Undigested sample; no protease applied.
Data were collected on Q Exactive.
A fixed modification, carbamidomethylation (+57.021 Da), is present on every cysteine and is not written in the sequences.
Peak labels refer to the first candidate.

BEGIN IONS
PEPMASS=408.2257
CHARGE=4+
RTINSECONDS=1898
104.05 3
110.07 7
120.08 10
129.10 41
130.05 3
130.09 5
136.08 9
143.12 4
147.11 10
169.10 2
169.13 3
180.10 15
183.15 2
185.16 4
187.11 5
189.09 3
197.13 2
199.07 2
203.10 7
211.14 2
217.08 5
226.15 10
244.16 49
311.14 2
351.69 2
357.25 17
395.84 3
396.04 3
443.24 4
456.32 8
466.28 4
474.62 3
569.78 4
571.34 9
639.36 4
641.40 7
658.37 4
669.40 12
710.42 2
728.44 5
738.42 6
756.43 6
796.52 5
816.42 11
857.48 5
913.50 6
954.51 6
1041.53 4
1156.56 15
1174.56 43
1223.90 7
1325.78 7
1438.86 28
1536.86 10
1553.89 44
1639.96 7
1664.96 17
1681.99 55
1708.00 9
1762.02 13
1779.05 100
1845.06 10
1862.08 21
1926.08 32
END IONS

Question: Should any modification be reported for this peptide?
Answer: Negative.

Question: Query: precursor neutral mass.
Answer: 1628.874 Da [(m/z − 1.00728) × 4].

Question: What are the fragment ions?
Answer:
m/z 147.11: y1
m/z 244.16: y2
m/z 357.25: y3
m/z 456.32: y4
m/z 571.34: y5
m/z 658.37: y6
m/z 669.40: b6
m/z 756.43: b7
m/z 443.24: b8^2
m/z 1174.56: b11
m/z 129.10: y1-H2O
m/z 130.09: y1-NH3
m/z 226.15: y2-H2O
m/z 311.14: b3-H2O
m/z 738.42: b7-H2O
m/z 954.51: b9-H2O
m/z 1041.53: b10-H2O
m/z 1156.56: b11-H2O
m/z 728.44: a7

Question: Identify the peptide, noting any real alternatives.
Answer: RDGKLVSESSDVLPK (confidence 0.99)

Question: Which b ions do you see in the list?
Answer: b6, b7, b8 and b11.